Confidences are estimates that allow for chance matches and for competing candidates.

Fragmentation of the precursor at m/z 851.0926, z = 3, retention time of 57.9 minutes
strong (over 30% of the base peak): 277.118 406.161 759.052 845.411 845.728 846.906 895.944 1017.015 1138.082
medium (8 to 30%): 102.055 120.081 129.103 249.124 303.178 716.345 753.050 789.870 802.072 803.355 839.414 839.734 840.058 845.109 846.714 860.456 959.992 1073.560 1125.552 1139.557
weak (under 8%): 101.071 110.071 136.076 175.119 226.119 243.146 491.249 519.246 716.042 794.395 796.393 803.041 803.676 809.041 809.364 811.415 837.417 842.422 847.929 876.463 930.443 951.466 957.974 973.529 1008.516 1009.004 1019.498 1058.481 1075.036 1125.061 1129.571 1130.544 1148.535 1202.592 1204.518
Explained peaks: 175.119: y1 +R, 303.178: y2 +Q, 930.443: y8, 716.345: y12²⁺, 789.870: y13²⁺ +F, 895.944: y15²⁺ +VL, 959.992: y16²⁺ +K, 1017.015: y17²⁺ +N, 1073.560: y18²⁺ +I, 716.042: y18³⁺, 1138.082: y19²⁺ +E, 759.052: y19³⁺, 1202.592: y20²⁺ +E, 802.072: y20³⁺, 277.118: b2 +FE, 406.161: b3 +E, 519.246: b4 +I, 860.456: b7 +NKV, 973.529: b8 +L, 811.415: b13²⁺, 1125.061: b19²⁺, 837.417: y14-H2O²⁺, 951.466: y16-NH3²⁺, 1008.516: y17-NH3²⁺, 1129.571: y19-NH3²⁺, 249.124: a2, 491.249: a4, 845.411: precursor-NH3³⁺, 243.146: int NK, 101.071: imm Q, 102.055: imm E, 120.081: imm F
Peptide call: FEEINKVLFSREEGQQQGEQR (99%)
Modifications: none; Error: +3.8 ppm; Intensity explained: 61%; Bonds covered: 12 of 20; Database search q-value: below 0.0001; Precursor neutral mass: 2550.256 Da

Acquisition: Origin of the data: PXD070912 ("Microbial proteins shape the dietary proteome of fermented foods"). Recorded for this sample: material: tempeh; extract: SDS lysate, S-Trap tryptic peptides. The peptides result from digestion with trypsin. Instrument: Orbitrap Exploris 480, HCD.